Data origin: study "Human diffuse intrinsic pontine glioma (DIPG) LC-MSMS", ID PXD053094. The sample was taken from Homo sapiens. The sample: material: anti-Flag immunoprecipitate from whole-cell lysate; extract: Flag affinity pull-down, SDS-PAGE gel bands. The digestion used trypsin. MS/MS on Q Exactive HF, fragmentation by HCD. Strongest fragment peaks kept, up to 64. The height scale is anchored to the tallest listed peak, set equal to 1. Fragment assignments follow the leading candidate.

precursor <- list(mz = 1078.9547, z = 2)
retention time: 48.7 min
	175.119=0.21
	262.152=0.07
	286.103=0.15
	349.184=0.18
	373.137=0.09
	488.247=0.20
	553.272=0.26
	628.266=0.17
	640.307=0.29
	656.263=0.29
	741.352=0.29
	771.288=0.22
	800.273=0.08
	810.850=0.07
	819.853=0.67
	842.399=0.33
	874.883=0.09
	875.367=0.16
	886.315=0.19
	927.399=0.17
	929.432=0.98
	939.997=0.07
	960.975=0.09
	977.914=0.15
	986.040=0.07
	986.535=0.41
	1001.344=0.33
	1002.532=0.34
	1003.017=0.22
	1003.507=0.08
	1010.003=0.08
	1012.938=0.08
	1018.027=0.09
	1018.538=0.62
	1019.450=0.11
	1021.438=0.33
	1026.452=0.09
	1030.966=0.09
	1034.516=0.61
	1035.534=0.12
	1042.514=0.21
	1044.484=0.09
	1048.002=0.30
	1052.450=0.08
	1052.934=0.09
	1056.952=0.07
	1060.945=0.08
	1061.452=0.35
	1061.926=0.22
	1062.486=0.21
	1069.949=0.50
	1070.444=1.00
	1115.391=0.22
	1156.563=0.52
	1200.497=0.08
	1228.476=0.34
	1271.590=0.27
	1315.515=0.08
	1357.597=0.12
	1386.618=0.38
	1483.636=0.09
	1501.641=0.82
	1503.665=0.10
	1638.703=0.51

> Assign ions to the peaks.
175.119 [y1] | 262.152 [y2] | 286.103 [b3-H2O] | 349.184 [y3] | 373.137 [b4-H2O] | 553.272 [y5] | 628.266 [a6] | 640.307 [y6] | 656.263 [b6] | 741.352 [y7] | 771.288 [b7] | 810.850 [y15-H2O(2+)] | 819.853 [y15(2+)] | 842.399 [y8] | 874.883 [y16-H2O(2+)] | 875.367 [y16-NH3(2+)] | 886.315 [b8] | 927.399 [y17(2+)] | 929.432 [y9] | 977.914 [y18(2+)] | 1001.344 [b9] | 1012.938 [y19-NH3(2+)] | 1021.438 [y19(2+)] | 1042.514 [y10] | 1069.949 [precursor-H2O(2+)] | 1070.444 [precursor-NH3(2+)] | 1115.391 [b10] | 1156.563 [y11] | 1228.476 [b11] | 1271.590 [y12] | 1315.515 [b12] | 1386.618 [y13] | 1483.636 [y14-H2O] | 1501.641 [y14] | 1638.703 [y15]

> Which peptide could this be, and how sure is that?
DSTSQHDDDNISTTSGFSSR (very high)

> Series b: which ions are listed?
b6, b7, b8, b9, b10, b11 and b12.

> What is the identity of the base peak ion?
m/z 1070.444 is labelled precursor-NH3(2+), which refers to the whole peptide after loss of ammonia.